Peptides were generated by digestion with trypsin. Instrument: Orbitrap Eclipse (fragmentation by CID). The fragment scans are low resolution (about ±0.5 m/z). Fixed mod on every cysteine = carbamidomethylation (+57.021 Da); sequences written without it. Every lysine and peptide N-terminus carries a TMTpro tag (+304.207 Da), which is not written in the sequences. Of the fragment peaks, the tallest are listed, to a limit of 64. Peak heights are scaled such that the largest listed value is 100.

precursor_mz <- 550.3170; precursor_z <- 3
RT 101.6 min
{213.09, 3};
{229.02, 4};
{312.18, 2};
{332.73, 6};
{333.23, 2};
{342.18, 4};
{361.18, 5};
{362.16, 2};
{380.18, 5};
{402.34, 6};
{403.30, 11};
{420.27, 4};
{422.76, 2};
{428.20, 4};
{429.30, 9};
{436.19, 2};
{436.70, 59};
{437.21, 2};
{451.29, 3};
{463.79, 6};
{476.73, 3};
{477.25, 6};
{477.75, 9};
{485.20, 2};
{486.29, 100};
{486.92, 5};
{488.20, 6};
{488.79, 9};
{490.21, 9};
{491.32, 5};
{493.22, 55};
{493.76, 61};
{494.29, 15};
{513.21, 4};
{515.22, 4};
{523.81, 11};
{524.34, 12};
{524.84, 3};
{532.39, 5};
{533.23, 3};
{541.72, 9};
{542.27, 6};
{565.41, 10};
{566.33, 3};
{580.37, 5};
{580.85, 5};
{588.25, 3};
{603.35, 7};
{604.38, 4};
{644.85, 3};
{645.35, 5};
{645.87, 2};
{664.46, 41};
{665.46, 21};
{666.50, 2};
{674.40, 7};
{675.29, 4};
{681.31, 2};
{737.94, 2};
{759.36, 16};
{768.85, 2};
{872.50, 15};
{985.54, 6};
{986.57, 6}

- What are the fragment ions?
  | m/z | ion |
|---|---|
| 361.18 | y(2) |
| 488.79 | b(6)^2 |
| 490.21 | y(3) |
| 493.76 | y(8)^2 |
| 523.81 | b(7)^2 |
| 565.41 | b(2) |
| 566.33 | b(2) isotope |
| 580.37 | b(8)^2 |
| 603.35 | y(4) |
| 644.85 | b(9)^2 |
| 664.46 | b(3) |
| 665.46 | b(3) isotope |
| 674.40 | y(5) |
| 675.29 | y(5) isotope |
| 985.54 | y(8) |

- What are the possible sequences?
  FLVPDVALEWR (prob. 99%)

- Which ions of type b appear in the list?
  b2, b3, b6, b7, b8 and b9.

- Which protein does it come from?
  Siderophore biosynthesis non-ribosomal peptide synthetase modules, Bacillibactin synthetase component F (KY5_0912, A0A291Q2E3), residues 79 to 89.

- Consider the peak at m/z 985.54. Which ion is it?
  Ion y(8) is the peak at m/z 985.54: the last 8 residues (PDVALEWR), charge 1+.